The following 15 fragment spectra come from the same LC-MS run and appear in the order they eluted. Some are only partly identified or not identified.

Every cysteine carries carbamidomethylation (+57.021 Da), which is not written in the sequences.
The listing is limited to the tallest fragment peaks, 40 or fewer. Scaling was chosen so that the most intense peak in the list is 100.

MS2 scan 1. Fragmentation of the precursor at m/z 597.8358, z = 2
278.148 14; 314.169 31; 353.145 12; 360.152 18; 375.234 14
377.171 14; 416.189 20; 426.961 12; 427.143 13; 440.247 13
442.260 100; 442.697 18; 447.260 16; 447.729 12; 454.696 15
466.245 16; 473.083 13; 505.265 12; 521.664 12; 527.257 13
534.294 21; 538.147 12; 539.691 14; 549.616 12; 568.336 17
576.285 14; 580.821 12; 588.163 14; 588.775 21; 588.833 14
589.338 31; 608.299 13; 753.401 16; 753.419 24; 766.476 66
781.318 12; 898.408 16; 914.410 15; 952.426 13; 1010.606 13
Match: GQDKPVKPPTK, 0.60
Peak identities:
  375.234 y7-NH3(2+)
  440.247 DKPV internal
  442.260 y4
  588.833 precursor-H2O(2+)
  589.338 precursor-NH3(2+)
  608.299 b6-NH3
  753.419 b7
  766.476 y7

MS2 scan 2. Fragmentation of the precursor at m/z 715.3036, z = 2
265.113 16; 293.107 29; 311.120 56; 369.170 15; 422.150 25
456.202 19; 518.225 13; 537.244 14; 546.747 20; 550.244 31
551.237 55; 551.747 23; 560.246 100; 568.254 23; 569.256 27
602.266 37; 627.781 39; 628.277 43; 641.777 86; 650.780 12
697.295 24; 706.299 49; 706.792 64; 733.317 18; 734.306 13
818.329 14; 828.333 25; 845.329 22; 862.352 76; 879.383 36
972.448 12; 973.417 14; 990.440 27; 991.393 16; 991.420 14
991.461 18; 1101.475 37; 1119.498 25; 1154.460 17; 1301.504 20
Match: KTENEMEKEYE, 0.99
PTMs: none
Peak identities:
  293.107 y2-H2O
  311.120 y2
  422.150 y3-H2O
  456.202 b4-NH3
  518.225 EMEK internal
  550.244 y4-H2O
  560.246 b9(2+)
  568.254 y4
  602.266 b5
  641.777 b10(2+)
  697.295 y5
  706.299 precursor-H2O(2+)
  706.792 precursor-NH3(2+)
  733.317 b6
  828.333 y6
  845.329 b7-NH3
  862.352 b7
  973.417 b8-NH3
  990.440 b8
  1101.475 b9-H2O
  1301.504 y10

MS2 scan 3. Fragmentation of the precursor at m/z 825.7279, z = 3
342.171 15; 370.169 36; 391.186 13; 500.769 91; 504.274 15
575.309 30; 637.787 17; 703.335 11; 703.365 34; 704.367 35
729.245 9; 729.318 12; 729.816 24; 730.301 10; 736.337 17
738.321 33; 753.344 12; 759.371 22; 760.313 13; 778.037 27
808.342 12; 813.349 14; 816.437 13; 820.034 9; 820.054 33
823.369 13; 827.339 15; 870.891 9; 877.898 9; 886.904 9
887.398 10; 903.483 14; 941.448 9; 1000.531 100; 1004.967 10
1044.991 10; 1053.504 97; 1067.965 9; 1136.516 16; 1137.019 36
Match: SGGPAPGAGHVQEESNPSLQALESR, 0.90
PTMs: none
Peak identities:
  342.171 a5
  370.169 b5
  391.186 y3
  500.769 y9(2+)
  504.274 y4
  575.309 y5
  637.787 b14(2+)
  703.365 y6
  729.318 b16-H2O(2+)
  738.321 b16(2+)
  820.054 precursor-NH3(3+)
  877.898 b19-H2O(2+)
  886.904 b19(2+)
  887.398 b19(2+) 13C
  903.483 y8
  1000.531 y9
  1044.991 y20-NH3(2+)
  1053.504 y20(2+)

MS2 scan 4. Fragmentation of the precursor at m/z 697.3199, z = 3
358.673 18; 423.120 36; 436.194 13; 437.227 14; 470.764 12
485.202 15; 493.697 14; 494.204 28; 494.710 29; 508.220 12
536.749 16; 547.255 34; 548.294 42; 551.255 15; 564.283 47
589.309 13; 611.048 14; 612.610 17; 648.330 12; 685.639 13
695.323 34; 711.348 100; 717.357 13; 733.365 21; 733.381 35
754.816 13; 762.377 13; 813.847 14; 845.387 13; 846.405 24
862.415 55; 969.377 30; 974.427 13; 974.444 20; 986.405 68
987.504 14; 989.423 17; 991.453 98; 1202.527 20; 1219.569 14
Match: QHVAQFCDIEENATNVSK, 0.90
PTMs: only the fixed ones
Peak identities:
  358.673 y7-NH3(2+)
  436.194 b7(2+)
  547.255 b5-NH3
  548.294 y5
  564.283 b5
  711.348 b6
  733.381 y7
  813.847 b14-NH3(2+)
  845.387 y8-NH3
  862.415 y8
  969.377 b8-NH3
  974.444 y9-NH3
  986.405 b8
  991.453 y9
  1202.527 y11-NH3
  1219.569 y11

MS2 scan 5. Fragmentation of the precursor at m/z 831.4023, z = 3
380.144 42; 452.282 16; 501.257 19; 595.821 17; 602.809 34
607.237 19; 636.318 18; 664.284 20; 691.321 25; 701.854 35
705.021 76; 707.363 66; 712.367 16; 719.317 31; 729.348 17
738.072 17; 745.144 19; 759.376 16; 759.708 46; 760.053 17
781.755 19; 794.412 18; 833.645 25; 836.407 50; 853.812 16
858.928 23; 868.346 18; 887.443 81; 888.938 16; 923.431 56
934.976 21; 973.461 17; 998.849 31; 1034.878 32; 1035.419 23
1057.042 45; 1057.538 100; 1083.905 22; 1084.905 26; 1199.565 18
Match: TDYPEIGEGKPTPALSEASSSSIR, 0.90
PTMs: none
Peak identities:
  380.144 b3
  602.809 y12(2+)
  636.318 y6
  691.321 a6
  701.854 y14(2+)
  705.021 y21(3+)
  707.363 y7
  719.317 b6
  759.376 y22(3+)
  794.412 y16(2+)
  836.407 y8
  858.928 y17(2+)
  887.443 y18(2+)
  923.431 y9
  934.976 y19-H2O(2+)
  1057.042 y21(2+)
  1057.538 y21(2+) 13C

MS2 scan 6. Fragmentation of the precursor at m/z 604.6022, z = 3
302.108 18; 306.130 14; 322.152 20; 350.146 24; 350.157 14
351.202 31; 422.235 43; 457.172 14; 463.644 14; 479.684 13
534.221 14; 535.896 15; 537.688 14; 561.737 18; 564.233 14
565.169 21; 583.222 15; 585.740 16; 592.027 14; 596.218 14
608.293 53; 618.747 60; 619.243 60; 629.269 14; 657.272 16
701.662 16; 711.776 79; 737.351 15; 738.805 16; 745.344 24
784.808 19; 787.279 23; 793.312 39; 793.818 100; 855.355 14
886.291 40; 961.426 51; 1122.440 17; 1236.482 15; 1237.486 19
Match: LIYWDCTDHGEAFGK, 0.90
PTMs: only the fixed ones
Peak identities:
  351.202 y3
  422.235 y4
  608.293 y6
  618.747 y11(2+)
  619.243 y11(2+) 13C
  711.776 y12(2+)
  745.344 y7
  784.808 y13-NH3(2+)
  793.312 y13(2+)
  961.426 y9
  1236.482 y11
  1237.486 y11 13C

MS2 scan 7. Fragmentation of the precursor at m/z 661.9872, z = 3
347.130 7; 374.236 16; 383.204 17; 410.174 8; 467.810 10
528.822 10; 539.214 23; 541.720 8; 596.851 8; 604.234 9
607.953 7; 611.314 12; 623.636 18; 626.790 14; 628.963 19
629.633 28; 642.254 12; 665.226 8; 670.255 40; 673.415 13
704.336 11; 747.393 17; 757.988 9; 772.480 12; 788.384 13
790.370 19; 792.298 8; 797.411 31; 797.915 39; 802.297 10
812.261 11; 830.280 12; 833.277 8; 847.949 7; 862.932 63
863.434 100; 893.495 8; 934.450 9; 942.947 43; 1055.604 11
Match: VCMTNEGHPWVSLVVQK, 0.99
PTMs: only the fixed ones
Peak identities:
  374.236 y3
  383.204 PWV internal
  628.963 y16(3+)
  673.415 y6
  772.480 y7
  792.298 b7
  797.411 y14(2+)
  797.915 y14(2+) 13C
  862.932 y15(2+)
  863.434 y15(2+) 13C
  942.947 y16(2+)
  1055.604 y9

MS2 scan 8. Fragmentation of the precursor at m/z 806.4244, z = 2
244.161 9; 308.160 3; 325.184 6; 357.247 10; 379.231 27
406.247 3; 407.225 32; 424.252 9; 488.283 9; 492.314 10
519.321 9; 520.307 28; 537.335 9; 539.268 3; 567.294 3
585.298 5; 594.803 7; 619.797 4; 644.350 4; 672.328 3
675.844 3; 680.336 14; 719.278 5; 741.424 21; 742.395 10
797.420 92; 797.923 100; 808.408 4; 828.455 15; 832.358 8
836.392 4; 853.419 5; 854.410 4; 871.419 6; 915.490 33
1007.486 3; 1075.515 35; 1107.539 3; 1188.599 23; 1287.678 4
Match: QPVVICSSPGVMLPK, 0.99
PTMs: only the fixed ones
Peak identities:
  244.161 y2
  308.160 b3-NH3
  325.184 b3
  357.247 y3
  406.247 b4-H2O
  407.225 b4-NH3
  424.252 b4
  488.283 y4
  519.321 b5-H2O
  520.307 b5-NH3
  537.335 b5
  594.803 y11(2+)
  680.336 b6-NH3
  741.424 y7
  742.395 y14(2+)
  797.420 precursor-H2O(2+)
  797.923 precursor-NH3(2+)
  828.455 y8
  853.419 b8-H2O
  854.410 b8-NH3
  871.419 b8
  915.490 y9
  1007.486 b10-H2O
  1075.515 y10
  1107.539 b11-NH3
  1188.599 y11
  1287.678 y12

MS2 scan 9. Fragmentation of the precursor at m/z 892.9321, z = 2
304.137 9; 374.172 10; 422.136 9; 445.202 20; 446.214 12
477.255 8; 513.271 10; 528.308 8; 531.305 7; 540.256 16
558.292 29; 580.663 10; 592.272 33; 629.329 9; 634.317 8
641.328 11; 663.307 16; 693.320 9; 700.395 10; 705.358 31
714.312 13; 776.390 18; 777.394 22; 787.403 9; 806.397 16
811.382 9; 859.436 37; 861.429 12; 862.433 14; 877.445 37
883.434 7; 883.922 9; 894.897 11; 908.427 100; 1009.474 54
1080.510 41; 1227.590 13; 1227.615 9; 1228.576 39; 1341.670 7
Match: IAEMLFATPPSSTYEK, 0.90
PTMs: none
Peak identities:
  374.172 EML internal
  445.202 b4
  446.214 y8-NH3(2+)
  540.256 y4
  558.292 b5
  705.358 b6
  714.312 y6
  776.390 b7
  811.382 y7
  859.436 b8-H2O
  877.445 b8
  883.922 precursor-H2O(2+)
  908.427 y8
  1009.474 y9
  1080.510 y10
  1227.590 y11
  1227.615 b12-H2O

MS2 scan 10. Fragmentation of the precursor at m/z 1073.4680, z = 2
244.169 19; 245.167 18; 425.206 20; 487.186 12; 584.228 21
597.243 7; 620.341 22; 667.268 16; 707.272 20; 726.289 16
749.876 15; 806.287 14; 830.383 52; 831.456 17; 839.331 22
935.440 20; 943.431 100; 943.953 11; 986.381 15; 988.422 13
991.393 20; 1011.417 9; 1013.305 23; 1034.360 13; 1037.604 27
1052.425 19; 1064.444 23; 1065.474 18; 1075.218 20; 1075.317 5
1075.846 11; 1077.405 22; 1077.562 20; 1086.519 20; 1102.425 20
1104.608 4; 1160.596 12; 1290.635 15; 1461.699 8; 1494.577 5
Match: EMPEPTGDEPEDTVFEVPK, 0.90
PTMs: none
Peak identities:
  244.169 y2
  425.206 PEPT internal
  487.186 b4
  584.228 b5
  667.268 b6-H2O
  830.383 y15(2+)
  839.331 b8-H2O
  943.431 y17(2+)
  986.381 b9
  1160.596 y10
  1461.699 y13

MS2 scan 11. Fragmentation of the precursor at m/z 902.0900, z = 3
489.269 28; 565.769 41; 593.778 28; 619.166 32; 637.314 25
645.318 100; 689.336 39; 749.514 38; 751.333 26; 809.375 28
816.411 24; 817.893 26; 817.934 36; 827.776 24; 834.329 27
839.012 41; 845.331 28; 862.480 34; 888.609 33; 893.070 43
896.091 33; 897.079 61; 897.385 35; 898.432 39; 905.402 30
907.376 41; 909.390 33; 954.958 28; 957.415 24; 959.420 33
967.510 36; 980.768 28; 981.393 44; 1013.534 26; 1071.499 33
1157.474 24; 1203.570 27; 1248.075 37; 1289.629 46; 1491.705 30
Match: SPGGSSGGEGALIGSGGSPLGLGTDM[Oxidation]GGSIR, 0.60
Peak identities:
  489.269 y5
  645.318 y13(2+)
  751.333 y7
  809.375 y18-NH3(2+)
  817.893 y18(2+)
  896.091 precursor-H2O(3+)
  909.390 y9
  957.415 b12
  1203.570 y27(2+)
  1289.629 y13

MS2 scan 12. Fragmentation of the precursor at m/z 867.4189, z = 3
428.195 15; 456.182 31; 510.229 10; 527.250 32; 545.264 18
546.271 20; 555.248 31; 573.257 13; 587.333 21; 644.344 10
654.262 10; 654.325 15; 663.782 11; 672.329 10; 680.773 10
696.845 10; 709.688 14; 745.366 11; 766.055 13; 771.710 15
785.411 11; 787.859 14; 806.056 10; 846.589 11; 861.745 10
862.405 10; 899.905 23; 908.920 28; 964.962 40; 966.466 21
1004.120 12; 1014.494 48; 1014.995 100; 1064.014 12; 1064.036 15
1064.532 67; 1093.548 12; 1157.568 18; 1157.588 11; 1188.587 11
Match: EGTWVVLQNCHLATSWMPTLEK, 0.60
Peak identities:
  456.182 b4-H2O
  545.264 a5
  555.248 b5-H2O
  573.257 b5
  587.333 y5
  672.329 b6
  771.710 y19(3+)
  785.411 b7
  861.745 precursor-NH3(3+)
  899.905 y15-NH3(2+)
  964.962 y16(2+)
  1014.494 y17(2+)
  1014.995 y17(2+) 13C
  1064.036 y18(2+)

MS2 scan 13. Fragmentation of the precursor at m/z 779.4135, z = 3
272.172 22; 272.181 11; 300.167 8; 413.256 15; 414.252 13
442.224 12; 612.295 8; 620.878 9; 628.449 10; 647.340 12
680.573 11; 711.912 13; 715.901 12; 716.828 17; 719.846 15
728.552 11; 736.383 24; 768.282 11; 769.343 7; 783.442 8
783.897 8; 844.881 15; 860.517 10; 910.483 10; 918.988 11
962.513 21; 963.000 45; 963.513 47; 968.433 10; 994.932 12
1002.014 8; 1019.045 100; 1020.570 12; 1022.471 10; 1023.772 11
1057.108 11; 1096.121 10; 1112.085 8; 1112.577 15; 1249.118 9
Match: LWLSSSPHPDFPISILQASIK, 0.90
PTMs: none
Peak identities:
  272.172 a2
  300.167 b2
  413.256 b3
  783.442 y14(2+)
  910.483 y17-NH3(2+)
  918.988 y17(2+)
  962.513 y18(2+)
  1019.045 y19(2+)
  1112.085 y20(2+)
  1112.577 y20(2+) 13C

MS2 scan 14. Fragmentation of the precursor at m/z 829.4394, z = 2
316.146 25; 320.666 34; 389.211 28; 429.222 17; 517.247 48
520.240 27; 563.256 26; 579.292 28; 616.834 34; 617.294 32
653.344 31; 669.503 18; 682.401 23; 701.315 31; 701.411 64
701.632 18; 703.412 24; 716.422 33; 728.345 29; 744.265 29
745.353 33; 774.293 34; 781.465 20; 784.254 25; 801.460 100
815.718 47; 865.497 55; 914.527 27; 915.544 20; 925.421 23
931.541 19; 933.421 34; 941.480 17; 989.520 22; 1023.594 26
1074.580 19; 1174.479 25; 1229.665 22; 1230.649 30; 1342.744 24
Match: ESVIWEITPPALFR, 0.60
Peak identities:
  316.146 b3
  801.460 y7
  1229.665 y10
  1342.744 y11

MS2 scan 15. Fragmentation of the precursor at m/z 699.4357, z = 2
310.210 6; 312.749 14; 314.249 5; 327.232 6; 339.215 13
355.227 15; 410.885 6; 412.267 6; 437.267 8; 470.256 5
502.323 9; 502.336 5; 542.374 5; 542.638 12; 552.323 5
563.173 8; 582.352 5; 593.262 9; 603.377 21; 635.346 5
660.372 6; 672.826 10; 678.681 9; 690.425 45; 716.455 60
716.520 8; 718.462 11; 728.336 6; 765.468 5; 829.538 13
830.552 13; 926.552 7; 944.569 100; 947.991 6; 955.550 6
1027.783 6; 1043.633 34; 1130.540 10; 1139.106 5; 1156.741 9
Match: QLLVDILTTIIR, 0.99
PTMs: none
Peak identities:
  327.232 a3
  355.227 b3
  437.267 b4-NH3
  502.336 y4
  603.377 y5
  690.425 precursor-H2O(2+)
  716.455 y6
  829.538 y7
  926.552 y8-H2O
  944.569 y8
  1043.633 y9
  1156.741 y10

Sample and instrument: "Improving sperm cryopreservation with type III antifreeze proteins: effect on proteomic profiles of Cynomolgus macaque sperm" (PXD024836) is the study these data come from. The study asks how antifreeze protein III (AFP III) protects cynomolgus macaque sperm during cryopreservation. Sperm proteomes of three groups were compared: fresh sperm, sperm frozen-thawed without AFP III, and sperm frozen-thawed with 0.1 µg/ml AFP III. Sample details: organism: Macaca fascicularis; material: sperm. The peptides come from proteins digested with trypsin. Spectra from timsTOF Pro.